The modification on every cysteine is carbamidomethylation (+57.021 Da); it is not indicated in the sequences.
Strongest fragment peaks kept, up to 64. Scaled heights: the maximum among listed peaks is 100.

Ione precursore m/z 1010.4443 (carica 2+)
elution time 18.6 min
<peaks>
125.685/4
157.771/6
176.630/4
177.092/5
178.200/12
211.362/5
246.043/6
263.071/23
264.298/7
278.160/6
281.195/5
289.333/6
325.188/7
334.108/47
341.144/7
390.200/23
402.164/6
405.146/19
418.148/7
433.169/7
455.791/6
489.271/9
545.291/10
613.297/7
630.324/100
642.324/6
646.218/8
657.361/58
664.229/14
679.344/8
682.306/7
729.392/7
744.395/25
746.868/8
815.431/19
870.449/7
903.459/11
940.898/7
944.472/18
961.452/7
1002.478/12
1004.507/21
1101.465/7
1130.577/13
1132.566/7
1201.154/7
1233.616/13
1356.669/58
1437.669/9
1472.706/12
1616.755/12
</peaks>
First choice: DM(+15.99)AAGSDPESVEASPAVNEK
P(correct): 99%
Competing matches: none found
Molecular formula: C81H130N22O36S; Intensity explained: 46%; Bond coverage: 11 of 19; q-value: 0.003; From protein: Histone-lysine N-methyltransferase SETD5 (SETD5, Q9C0A6); Precursor neutral mass: 2018.874 Da; Cleavage: one end was not made by the enzyme; Order not fixed by the main ion series: D1-M2, G5-D7, P8-E9, S10-V11, P15-A16, N18-K20
Peak annotations:
390.200  y3+
489.271  y4+
657.361  y6+
744.395  y7+
815.431  y8+
944.472  y9+
1130.577  y11+
1356.669  y13+
263.071  b2+
334.108  b3+
405.146  b4+
664.229  b7+
646.218  b7-H2O+

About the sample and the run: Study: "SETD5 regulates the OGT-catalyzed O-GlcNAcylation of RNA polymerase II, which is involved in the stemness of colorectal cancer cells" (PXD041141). Species sampled: Homo sapiens. Sample conditions: strain: HEK293T; material: cells, anti-FLAG immunoprecipitate (SETD5 gel band); genotype: Flag-SETD5 and OGT overexpression; treatment: Thiamet-G (OGA inhibitor); extract: anti-FLAG immunoprecipitation, in-gel tryptic digest. Peptides were produced with trypsin as the protease. MS/MS on Orbitrap Fusion Lumos, fragmentation by HCD.